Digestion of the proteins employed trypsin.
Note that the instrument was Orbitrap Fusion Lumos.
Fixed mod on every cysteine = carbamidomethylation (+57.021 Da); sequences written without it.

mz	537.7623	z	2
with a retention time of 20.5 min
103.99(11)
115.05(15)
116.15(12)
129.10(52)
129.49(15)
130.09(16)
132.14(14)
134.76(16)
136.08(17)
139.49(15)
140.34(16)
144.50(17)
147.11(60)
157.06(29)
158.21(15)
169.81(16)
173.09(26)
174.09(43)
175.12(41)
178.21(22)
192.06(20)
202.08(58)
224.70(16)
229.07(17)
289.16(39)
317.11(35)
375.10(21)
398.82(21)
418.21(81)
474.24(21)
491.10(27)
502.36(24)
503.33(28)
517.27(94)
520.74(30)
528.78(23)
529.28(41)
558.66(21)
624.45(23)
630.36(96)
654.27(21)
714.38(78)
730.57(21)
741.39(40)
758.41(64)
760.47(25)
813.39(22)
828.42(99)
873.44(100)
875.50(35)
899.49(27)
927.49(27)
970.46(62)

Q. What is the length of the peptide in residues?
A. The peptide has 9 residues.

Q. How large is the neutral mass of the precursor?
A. With 1.00728 as the proton mass, (m/z − 1.00728) × 2 = 1073.510 Da.

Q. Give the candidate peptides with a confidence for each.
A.
1. NSDQLVENR (prob. 0.99)

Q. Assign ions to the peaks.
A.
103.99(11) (unknown)
115.05(15) (unknown)
116.15(12) (unknown)
129.10(52) (unknown)
129.49(15) (unknown)
130.09(16) (unknown)
132.14(14) (unknown)
134.76(16) (unknown)
136.08(17) (unknown)
139.49(15) (unknown)
140.34(16) (unknown)
144.50(17) (unknown)
147.11(60) (unknown)
157.06(29) (unknown)
158.21(15) (unknown)
169.81(16) (unknown)
173.09(26) (unknown)
174.09(43) (a2)
175.12(41) (y1)
178.21(22) (unknown)
192.06(20) (unknown)
202.08(58) (b2)
224.70(16) (unknown)
229.07(17) (unknown)
289.16(39) (y2)
317.11(35) (b3)
375.10(21) (unknown)
398.82(21) (unknown)
418.21(81) (y3)
474.24(21) (unknown)
491.10(27) (unknown)
502.36(24) (unknown)
503.33(28) (unknown)
517.27(94) (y4)
520.74(30) (unknown)
528.78(23) (unknown)
529.28(41) (unknown)
558.66(21) (unknown)
624.45(23) (unknown)
630.36(96) (y5)
654.27(21) (unknown)
714.38(78) (unknown)
730.57(21) (unknown)
741.39(40) (y6-NH3)
758.41(64) (y6)
760.47(25) (unknown)
813.39(22) (unknown)
828.42(99) (unknown)
873.44(100) (y7)
875.50(35) (unknown)
899.49(27) (unknown)
927.49(27) (unknown)
970.46(62) (unknown)